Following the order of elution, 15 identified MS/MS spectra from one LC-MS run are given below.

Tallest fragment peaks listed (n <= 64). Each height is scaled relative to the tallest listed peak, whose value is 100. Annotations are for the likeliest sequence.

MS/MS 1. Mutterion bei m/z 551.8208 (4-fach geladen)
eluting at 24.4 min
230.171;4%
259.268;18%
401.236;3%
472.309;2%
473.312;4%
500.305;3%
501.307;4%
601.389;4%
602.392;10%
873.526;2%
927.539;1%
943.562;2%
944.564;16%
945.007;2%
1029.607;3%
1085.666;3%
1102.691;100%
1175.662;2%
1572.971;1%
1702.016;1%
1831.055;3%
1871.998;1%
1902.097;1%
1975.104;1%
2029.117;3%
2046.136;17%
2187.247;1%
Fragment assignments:
y8: 1175.662
b5: 1029.607
b8 +SVK(+229.16): 1572.971
b9 +E: 1702.016
b10 +E: 1831.055
b11 +A: 1902.097
whole tag: 230.171
Best candidate: (+229.16)-K(+229.16)QAQDSVK(+229.16)EEAQR (90%)
Calculated monoisotopic mass: 2203.2529 Da | Mass error: +0.5 ppm | Intensity explained: 7% | Measured neutral mass: 2203.254 Da

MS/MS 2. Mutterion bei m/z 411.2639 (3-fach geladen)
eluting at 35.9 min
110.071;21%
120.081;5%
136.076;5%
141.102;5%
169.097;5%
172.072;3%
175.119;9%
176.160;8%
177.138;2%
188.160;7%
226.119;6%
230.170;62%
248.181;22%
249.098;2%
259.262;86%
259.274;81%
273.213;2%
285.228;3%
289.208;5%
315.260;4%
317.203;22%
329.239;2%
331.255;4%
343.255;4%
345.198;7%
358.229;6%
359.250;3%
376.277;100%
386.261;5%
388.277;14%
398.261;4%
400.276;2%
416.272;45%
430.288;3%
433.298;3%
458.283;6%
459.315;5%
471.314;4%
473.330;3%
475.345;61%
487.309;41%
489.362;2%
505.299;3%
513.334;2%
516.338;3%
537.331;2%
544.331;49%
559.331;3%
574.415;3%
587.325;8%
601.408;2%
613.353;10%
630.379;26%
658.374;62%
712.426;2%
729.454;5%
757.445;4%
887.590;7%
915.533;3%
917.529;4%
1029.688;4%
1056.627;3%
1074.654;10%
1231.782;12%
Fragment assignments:
y1 +K(+229.16): 376.277
y2 +V: 475.345
y3 +V: 574.415
b1 +(+229.16)-S: 317.203
b2 +V: 416.272
b3 +A: 487.309
b4 +G: 544.331
b5 +N: 658.374
b6 +V: 757.445
y1-NH3: 359.250
b2-H2O: 398.261
a1: 289.208
a2: 388.277
a3: 459.315
a4: 516.338
a5: 630.379
prec: 1231.782
int GN: 172.072
whole tag: 230.170
Best candidate: (+229.16)-SVAGNVVK(+229.16) (99%)
Calculated monoisotopic mass: 1230.7702 Da | Mass error: -0.2 ppm | Intensity explained: 57% | Measured neutral mass: 1230.770 Da

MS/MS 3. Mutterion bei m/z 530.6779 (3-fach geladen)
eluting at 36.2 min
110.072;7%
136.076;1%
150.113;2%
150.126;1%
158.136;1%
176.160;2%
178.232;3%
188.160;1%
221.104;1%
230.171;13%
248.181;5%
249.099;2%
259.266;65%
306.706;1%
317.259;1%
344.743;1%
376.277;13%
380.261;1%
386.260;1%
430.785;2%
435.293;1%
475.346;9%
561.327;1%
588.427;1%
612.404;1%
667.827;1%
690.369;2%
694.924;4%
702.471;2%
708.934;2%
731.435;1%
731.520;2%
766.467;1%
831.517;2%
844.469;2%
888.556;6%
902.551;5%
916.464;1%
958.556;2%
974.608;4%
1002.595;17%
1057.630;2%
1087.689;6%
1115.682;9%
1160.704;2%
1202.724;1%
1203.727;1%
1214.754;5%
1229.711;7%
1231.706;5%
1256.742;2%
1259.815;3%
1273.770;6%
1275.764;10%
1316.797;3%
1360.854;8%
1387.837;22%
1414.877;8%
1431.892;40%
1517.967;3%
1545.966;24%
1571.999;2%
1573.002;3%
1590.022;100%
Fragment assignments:
y1 +K(+229.16): 376.277
y2 +V: 475.346
y3 +I: 588.427
y4 +N: 702.471
y5 +E: 831.517
y6 +A: 902.551
y7 +K(+229.16): 1259.815
b2^2 +(+229.16)-TK(+229.16): 344.743
b3^2 +A: 380.261
b4 +E: 888.556
b5 +N: 1002.595
b6 +I: 1115.682
b7 +V: 1214.754
a3: 731.520
a5: 974.608
a6: 1087.689
prec: 1590.022
whole tag: 230.171
Best candidate: (+229.16)-TK(+229.16)AENIVK(+229.16) (99%)
Calculated monoisotopic mass: 1589.0121 Da | Mass error: -0.1 ppm | Intensity explained: 43% | Measured neutral mass: 1589.012 Da

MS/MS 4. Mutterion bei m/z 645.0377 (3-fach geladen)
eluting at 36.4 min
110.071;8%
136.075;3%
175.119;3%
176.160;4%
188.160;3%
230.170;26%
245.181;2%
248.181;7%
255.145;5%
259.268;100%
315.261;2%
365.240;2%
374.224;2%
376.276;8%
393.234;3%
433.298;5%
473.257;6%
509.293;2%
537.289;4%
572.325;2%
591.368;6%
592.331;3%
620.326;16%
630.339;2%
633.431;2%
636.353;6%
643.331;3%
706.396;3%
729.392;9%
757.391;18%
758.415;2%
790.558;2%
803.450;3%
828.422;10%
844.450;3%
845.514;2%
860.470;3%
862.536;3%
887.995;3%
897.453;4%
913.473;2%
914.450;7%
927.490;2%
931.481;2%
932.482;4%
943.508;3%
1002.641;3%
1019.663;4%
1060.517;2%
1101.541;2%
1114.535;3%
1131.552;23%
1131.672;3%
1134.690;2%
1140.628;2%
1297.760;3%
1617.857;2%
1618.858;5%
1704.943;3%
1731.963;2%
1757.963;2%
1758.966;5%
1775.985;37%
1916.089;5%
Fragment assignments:
y1 +K(+229.16): 376.276
y3 +GK(+229.16): 790.558
y5 +QT: 1019.663
y6 +D: 1134.690
y7 +Y: 1297.760
b2 +(+229.16)-GS: 374.224
b3 +Y: 537.289
b4 +V: 636.353
b6 +YD: 914.450
y5-NH3: 1002.641
a3: 509.293
immonium Y: 136.075
whole tag: 230.170
Best candidate: (+229.16)-GSYVYDQTGK(+229.16)K(+229.16) (90%)
Calculated monoisotopic mass: 1932.0925 Da | Mass error: -0.6 ppm | Intensity explained: 17% | Measured neutral mass: 1932.091 Da

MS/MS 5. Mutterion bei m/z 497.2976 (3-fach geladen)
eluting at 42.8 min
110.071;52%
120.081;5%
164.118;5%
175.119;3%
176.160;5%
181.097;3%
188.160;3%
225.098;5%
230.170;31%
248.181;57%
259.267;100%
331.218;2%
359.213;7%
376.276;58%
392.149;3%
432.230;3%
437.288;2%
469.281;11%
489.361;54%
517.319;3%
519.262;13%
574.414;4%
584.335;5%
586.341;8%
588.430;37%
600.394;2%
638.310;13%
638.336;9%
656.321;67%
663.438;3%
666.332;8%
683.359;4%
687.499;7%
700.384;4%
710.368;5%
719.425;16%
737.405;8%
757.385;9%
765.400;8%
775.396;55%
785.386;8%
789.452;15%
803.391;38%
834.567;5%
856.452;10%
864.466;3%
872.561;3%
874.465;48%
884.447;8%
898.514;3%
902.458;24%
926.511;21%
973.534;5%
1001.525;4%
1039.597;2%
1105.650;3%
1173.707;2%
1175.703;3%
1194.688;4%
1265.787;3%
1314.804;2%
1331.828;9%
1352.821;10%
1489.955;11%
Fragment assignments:
y1 +K(+229.16): 376.276
y2 +I: 489.361
y3 +V: 588.430
y4 +V: 687.499
y5 +F: 834.567
b4: 656.321
b5 +F: 803.391
b6 +V: 902.458
b7 +V: 1001.525
y8-H2O: 1105.650
b4-H2O: 638.310
b5-H2O: 785.386
b6-H2O: 884.447
a5: 775.396
a6: 874.465
a7: 973.534
immonium H: 110.071
immonium F: 120.081
whole tag: 230.170
Best candidate: (+229.16)-HSSDFVVIK(+229.16) (99%)
Calculated monoisotopic mass: 1488.8706 Da | Mass error: +0.2 ppm | Intensity explained: 55% | Measured neutral mass: 1488.871 Da

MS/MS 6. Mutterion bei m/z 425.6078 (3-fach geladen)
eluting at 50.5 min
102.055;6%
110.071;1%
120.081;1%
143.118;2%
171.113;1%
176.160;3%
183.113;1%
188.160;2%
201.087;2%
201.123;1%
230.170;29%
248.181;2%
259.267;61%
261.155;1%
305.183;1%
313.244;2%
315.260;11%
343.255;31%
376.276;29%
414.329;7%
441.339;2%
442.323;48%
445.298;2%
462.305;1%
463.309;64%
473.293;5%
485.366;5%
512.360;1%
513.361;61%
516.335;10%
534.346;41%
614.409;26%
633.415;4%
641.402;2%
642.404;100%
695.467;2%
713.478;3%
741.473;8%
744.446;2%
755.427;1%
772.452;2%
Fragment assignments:
y1 +K(+229.16): 376.276
y2 +S: 463.309
y3 +A: 534.346
y4 +V: 633.415
b1 +(+229.16)-L: 343.255
b2 +V: 442.323
b3 +A: 513.361
b4 +E: 642.404
b5 +V: 741.473
y2-H2O: 445.298
y3-H2O: 516.335
y5-H2O: 744.446
a1: 315.260
a2: 414.329
a3: 485.366
a4: 614.409
a5: 713.478
int VA-CO: 143.118
int VA: 171.113
int AE: 201.087
immonium E: 102.055
whole tag: 230.170
Best candidate: (+229.16)-LVAEVASK(+229.16) (99%)
Calculated monoisotopic mass: 1273.8011 Da | Mass error: +0.3 ppm | Intensity explained: 84% | Measured neutral mass: 1273.802 Da

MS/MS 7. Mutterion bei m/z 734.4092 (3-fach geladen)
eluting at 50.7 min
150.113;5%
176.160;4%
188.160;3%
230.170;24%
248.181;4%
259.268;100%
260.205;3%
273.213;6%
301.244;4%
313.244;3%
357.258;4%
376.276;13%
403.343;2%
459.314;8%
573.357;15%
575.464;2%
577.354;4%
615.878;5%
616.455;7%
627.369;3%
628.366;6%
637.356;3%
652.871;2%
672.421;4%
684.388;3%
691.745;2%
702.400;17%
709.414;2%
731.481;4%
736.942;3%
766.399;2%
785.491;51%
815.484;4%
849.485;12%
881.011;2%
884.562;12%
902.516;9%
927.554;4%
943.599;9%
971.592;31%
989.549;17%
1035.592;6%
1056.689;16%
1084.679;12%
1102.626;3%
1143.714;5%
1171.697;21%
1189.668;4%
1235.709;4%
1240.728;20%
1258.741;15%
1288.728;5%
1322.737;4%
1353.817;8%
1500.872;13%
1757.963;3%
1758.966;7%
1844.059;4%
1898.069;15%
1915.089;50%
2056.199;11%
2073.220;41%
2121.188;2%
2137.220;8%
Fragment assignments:
y1 +K(+229.16): 376.276
y3 +NM(+15.99): 637.356
y4 +E: 766.399
b3 +(+229.16)-M(+15.99)K(+229.16)D: 849.485
b5 +VS: 1035.592
b7 +IS: 1235.709
b8 +S: 1322.737
y2-CH4SO: 459.314
y3-CH4SO: 573.357
y4-CH4SO: 702.400
y5-CH4SO: 815.484
y6-CH4SO: 902.516
y7-CH4SO: 989.549
y8-CH4SO: 1102.626
y9-CH4SO: 1189.668
y10-CH4SO: 1288.728
b3-CH4SO: 785.491
b4-CH4SO: 884.562
b5-CH4SO: 971.592
b6-CH4SO: 1084.679
b8-CH4SO: 1258.741
b8-H2O^2: 652.871
b9-H2O^2: 709.414
b10-CH4SO: 1500.872
whole tag: 230.170
Best candidate: (+229.16)-M(+15.99)K(+229.16)DVSISSLENM(+15.99)K(+229.16) (90%)
Calculated monoisotopic mass: 2200.2052 Da | Mass error: +0.3 ppm | Intensity explained: 41% | Measured neutral mass: 2200.206 Da

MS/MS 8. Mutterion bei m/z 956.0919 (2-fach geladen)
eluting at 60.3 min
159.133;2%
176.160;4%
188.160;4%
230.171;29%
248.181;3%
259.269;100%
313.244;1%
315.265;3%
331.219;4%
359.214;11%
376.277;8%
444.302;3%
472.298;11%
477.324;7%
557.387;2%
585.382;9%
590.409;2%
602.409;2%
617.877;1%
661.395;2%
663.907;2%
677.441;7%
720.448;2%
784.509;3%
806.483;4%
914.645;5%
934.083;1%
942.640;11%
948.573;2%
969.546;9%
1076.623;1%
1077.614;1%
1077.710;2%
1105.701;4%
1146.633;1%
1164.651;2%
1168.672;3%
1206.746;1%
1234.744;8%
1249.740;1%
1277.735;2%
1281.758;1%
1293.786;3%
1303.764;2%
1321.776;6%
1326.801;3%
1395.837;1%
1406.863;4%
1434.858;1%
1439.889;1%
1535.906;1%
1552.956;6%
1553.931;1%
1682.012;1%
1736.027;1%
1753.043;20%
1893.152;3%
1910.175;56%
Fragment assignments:
y1 +K(+229.16): 376.277
y2 +T: 477.324
y3 +I: 590.409
y4 +S: 677.441
y5 +E: 806.483
y6 +Y: 969.546
y7 +K(+229.16): 1326.801
y7^2: 663.907
y8 +L: 1439.889
y8^2: 720.448
b1 +(+229.16)-E: 359.214
b2 +L: 472.298
b3 +L: 585.382
b4 +K(+229.16): 942.640
b5 +Y: 1105.701
b6 +E: 1234.744
b6^2: 617.877
b7 +S: 1321.776
b7^2: 661.395
b8 +I: 1434.858
b9 +T: 1535.906
b7-H2O: 1303.764
a1: 331.219
a2: 444.302
a3: 557.387
a4: 914.645
a5: 1077.710
a6: 1206.746
a7: 1293.786
a8: 1406.863
whole tag: 230.171
Best candidate: (+229.16)-ELLK(+229.16)YESITK(+229.16) (99%)
Calculated monoisotopic mass: 1910.1697 Da | Mass error: -0.2 ppm | Intensity explained: 42% | Measured neutral mass: 1910.169 Da

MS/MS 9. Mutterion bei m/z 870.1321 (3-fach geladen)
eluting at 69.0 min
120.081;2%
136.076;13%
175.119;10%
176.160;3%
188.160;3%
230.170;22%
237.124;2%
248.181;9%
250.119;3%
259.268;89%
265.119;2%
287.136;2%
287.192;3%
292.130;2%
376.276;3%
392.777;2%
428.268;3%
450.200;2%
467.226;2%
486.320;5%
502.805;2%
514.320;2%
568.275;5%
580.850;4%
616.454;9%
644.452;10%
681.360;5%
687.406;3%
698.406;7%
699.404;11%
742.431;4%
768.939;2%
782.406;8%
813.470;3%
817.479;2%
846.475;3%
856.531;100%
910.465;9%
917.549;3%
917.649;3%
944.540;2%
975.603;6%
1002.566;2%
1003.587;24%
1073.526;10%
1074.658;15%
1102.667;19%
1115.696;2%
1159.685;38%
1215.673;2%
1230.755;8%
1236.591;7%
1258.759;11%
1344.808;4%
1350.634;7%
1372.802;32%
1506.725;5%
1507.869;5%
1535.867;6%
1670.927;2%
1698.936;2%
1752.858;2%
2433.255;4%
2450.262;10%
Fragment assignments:
y1 +R: 175.119
y3 +YE: 467.226
y4 +T: 568.275
y5 +I: 681.360
y6 +T: 782.406
y7 +Q: 910.465
y8 +Y: 1073.526
y9 +Y: 1236.591
y10 +N: 1350.634
y12 +GV: 1506.725
y14 +FV: 1752.858
b1 +(+229.16)-G: 287.192
b2 +K(+229.16): 644.452
b4 +PD: 856.531
b6 +FV: 1102.667
b7 +G: 1159.685
b8 +V: 1258.759
b9 +N: 1372.802
b10 +Y: 1535.867
b11 +Y: 1698.936
y2-NH3: 287.136
y3-NH3: 450.200
a2: 616.454
a9: 1344.808
a10: 1507.869
a11: 1670.927
int TY-CO: 237.124
int TY: 265.119
int YQ: 292.130
immonium F: 120.081
immonium Y: 136.076
whole tag: 230.170
Best candidate: (+229.16)-GK(+229.16)PDFVGVNYYQTITYER (99%)
Calculated monoisotopic mass: 2607.3739 Da | Mass error: +0.2 ppm | Intensity explained: 60% | Measured neutral mass: 2607.374 Da

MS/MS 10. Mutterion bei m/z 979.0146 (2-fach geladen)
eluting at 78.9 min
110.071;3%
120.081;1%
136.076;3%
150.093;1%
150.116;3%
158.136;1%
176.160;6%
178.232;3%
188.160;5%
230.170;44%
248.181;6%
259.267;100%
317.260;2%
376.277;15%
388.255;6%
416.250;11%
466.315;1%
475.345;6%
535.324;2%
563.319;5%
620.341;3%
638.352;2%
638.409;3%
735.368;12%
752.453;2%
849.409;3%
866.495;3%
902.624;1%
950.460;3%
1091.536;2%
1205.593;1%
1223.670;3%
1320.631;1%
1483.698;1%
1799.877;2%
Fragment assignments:
y1 +K(+229.16): 376.277
y2 +V: 475.345
y3 +Y: 638.409
y4 +N: 752.453
y5 +N: 866.495
b1 +(+229.16)-W: 416.250
b2 +F: 563.319
b3 +G: 620.341
b4 +D: 735.368
b5 +N: 849.409
b7 +EL: 1091.536
a1: 388.255
a2: 535.324
immonium F: 120.081
immonium Y: 136.076
whole tag: 230.170
Best candidate: (+229.16)-WFGDNELNNYVK(+229.16) (99%)
Calculated monoisotopic mass: 1956.0147 Da | Mass error: -0.0 ppm | Intensity explained: 45% | Measured neutral mass: 1956.015 Da

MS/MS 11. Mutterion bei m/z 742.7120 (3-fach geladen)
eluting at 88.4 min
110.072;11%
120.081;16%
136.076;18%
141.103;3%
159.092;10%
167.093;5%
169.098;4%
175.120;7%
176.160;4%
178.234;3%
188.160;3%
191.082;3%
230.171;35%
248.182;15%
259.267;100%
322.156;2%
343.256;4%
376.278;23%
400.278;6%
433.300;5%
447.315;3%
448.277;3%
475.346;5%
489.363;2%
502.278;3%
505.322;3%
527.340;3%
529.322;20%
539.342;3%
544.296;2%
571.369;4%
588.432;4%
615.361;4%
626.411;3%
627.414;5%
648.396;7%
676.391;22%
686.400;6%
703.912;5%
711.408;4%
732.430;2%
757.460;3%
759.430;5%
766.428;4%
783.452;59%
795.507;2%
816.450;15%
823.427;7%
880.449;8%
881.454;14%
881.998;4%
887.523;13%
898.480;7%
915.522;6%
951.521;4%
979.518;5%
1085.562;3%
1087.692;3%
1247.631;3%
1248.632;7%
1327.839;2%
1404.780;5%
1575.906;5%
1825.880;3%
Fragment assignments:
y1 +R: 175.120
y4 +NNV: 502.278
y5 +L: 615.361
y6 +A: 686.400
y7 +P: 783.452
y8 +D: 898.480
y10 +YW: 1247.631
b2 +(+229.16)-GL: 400.278
b3 +E: 529.322
b4 +F: 676.391
b5 +M(+15.99): 823.427
b6 +G: 880.449
b7 +V: 979.518
y7-NH3: 766.428
y8-NH3: 881.454
b5-CH4SO: 759.430
b6-CH4SO: 816.450
b7-CH4SO: 915.522
a4: 648.396
a7: 951.521
immonium F: 120.081
immonium Y: 136.076
immonium W: 159.092
whole tag: 230.171
Best candidate: (+229.16)-GLEFM(+15.99)GVYWDPALNNVR (99%)
Calculated monoisotopic mass: 2225.1142 Da | Mass error: -0.0 ppm | Intensity explained: 51% | Measured neutral mass: 2225.114 Da

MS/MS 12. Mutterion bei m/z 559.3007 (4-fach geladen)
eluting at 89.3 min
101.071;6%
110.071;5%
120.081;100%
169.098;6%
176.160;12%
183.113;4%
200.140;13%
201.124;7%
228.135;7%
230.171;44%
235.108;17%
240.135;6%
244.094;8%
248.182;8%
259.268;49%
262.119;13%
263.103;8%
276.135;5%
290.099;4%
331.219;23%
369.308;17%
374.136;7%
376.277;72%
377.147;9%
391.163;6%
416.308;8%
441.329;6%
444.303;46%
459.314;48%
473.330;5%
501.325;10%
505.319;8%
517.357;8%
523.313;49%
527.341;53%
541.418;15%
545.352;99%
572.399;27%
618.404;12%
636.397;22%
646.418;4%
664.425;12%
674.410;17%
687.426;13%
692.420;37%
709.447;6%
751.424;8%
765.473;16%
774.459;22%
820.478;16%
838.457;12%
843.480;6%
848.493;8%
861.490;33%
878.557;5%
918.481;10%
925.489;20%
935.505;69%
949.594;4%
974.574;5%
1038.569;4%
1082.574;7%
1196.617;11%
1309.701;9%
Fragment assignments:
y1 +K(+229.16): 376.277
y2 +M(+15.99): 523.313
y3 +L: 636.397
y4 +D: 751.424
y5 +S: 838.457
y6 +S: 925.489
y7 +L: 1038.569
b1 +(+229.16)-T: 331.219
b2 +I: 444.303
b3 +T: 545.352
b4 +F: 692.420
b5 +Q: 820.478
b6 +D: 935.505
b7 +F: 1082.574
b8 +N: 1196.617
b9 +L: 1309.701
y2-CH4SO: 459.314
y3-CH4SO: 572.399
y4-CH4SO: 687.426
y5-CH4SO: 774.459
y6-CH4SO: 861.490
y7-CH4SO: 974.574
b3-H2O: 527.341
b4-H2O: 674.410
b6-NH3: 918.481
a2: 416.308
a3: 517.357
a4: 664.425
int LS-H2O: 183.113
int NL-CO: 200.140
int LS: 201.124
int NL: 228.135
int DF-CO: 235.108
int QD: 244.094
int FN: 262.119
int DF: 263.103
int FQ: 276.135
int SSD: 290.099
int DFN: 377.147
int FQD: 391.163
immonium Q: 101.071
immonium F: 120.081
whole tag: 230.171
Best candidate: (+229.16)-TITFQDFNLSSDLM(+15.99)K(+229.16) (99%)
Calculated monoisotopic mass: 2233.1706 Da | Mass error: +1.4 ppm | Intensity explained: 82% | Measured neutral mass: 2233.174 Da

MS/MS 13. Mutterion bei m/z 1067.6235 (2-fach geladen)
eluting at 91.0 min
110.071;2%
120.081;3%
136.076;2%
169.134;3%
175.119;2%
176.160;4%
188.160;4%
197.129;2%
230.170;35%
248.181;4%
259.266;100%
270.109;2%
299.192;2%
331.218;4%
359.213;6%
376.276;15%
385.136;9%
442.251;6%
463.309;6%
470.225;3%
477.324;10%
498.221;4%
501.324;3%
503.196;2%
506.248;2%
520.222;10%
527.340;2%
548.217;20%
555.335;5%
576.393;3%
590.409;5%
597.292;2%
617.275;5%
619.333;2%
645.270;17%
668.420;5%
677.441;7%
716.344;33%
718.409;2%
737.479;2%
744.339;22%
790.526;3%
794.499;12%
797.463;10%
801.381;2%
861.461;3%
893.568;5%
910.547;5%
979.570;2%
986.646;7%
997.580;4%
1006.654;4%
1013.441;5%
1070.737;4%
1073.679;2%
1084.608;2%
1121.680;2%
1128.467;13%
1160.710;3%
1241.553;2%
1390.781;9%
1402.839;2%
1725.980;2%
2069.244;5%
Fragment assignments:
y1 +K(+229.16): 376.276
y2 +S: 463.309
y3 +L: 576.393
y4 +T: 677.441
y5 +I: 790.526
y7 +PV: 986.646
y8 +S: 1073.679
y9 +S: 1160.710
y11 +EL: 1402.839
b1 +(+229.16)-E: 359.213
b2 +M(+15.99): 506.248
b3 +I: 619.333
b5 +LE: 861.461
b2-CH4SO: 442.251
b3-CH4SO: 555.335
b4-CH4SO: 668.420
b5-CH4SO: 797.463
b6-CH4SO: 910.547
b7-CH4SO: 997.580
b8-CH4SO: 1084.608
a1: 331.218
whole tag: 230.170
Best candidate: (+229.16)-EM(+15.99)ILELSSPVITLSK(+229.16) (90%)
Calculated monoisotopic mass: 2133.2372 Da | Mass error: -2.2 ppm | Intensity explained: 28% | Measured neutral mass: 2133.232 Da

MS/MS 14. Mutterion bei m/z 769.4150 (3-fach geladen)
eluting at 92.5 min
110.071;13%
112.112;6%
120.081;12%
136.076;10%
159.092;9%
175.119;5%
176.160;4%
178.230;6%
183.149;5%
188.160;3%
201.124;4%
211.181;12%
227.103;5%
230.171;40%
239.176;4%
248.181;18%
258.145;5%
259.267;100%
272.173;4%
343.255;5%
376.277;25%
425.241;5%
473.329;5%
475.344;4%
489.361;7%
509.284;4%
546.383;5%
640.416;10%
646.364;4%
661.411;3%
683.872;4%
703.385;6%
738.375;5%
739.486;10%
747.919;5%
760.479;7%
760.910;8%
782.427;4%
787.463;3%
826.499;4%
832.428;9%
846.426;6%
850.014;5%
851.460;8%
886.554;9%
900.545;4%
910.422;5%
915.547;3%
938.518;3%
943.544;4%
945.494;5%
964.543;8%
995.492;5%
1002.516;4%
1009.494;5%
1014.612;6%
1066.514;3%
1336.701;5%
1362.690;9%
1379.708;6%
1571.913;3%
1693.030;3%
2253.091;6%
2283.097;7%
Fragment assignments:
y1 +R: 175.119
y2 +P: 272.173
y6: 640.416
y7 +V: 739.486
y8 +F: 886.554
y9 +Q: 1014.612
b6: 910.422
b7 +V: 1009.494
b8 +G: 1066.514
b6-CH4SO: 846.426
b7-CH4SO: 945.494
b8-CH4SO: 1002.516
immonium F: 120.081
whole tag: 230.171
Best candidate: (+229.16)-M(+15.99)M(+15.99)ISEGVGPEQFVALALPR (90%)
Calculated monoisotopic mass: 2305.2013 Da | Mass error: +9.5 ppm | Intensity explained: 23% | Measured neutral mass: 2305.223 Da

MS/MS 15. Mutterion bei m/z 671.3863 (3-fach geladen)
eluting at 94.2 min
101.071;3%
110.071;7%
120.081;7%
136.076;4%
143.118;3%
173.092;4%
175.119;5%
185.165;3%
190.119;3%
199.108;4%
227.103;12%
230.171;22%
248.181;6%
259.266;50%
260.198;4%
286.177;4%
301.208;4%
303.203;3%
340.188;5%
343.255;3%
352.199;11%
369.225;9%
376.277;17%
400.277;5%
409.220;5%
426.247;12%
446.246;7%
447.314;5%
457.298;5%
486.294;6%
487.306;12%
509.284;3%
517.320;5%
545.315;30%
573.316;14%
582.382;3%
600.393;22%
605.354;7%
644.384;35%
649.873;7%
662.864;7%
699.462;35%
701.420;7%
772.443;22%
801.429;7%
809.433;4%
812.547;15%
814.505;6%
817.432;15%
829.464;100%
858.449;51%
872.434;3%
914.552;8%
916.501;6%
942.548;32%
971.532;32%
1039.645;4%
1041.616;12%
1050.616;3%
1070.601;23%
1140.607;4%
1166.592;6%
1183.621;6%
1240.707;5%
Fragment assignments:
y1 +R: 175.119
y3 +PP: 369.225
y4 +G: 426.247
y5 +F: 573.316
y7 +EV: 801.429
y8 +G: 858.449
y9 +L: 971.532
y10 +V: 1070.601
y12 +GI: 1240.707
b2 +(+229.16)-DT: 446.246
b3 +V: 545.315
b4 +V: 644.384
b5 +Q: 772.443
b6 +G: 829.464
b7 +I: 942.548
b8 +V: 1041.616
y3-NH3: 352.199
y4-NH3: 409.220
a3: 517.320
a7: 914.552
immonium Q: 101.071
immonium F: 120.081
whole tag: 230.171
Best candidate: (+229.16)-DTVVQGIVLGEVFGPPR (99%)
Calculated monoisotopic mass: 2011.1305 Da | Mass error: +3.3 ppm | Intensity explained: 58% | Measured neutral mass: 2011.137 Da

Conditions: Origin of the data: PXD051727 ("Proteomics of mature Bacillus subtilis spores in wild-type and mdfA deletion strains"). Species of origin: Bacillus subtilis PY79. The sample: strain: PY79; material: mature spores; extract: high pH reversed-phase peptide fraction; fraction: 5. Protease used: trypsin. The peptides were measured on Orbitrap Fusion.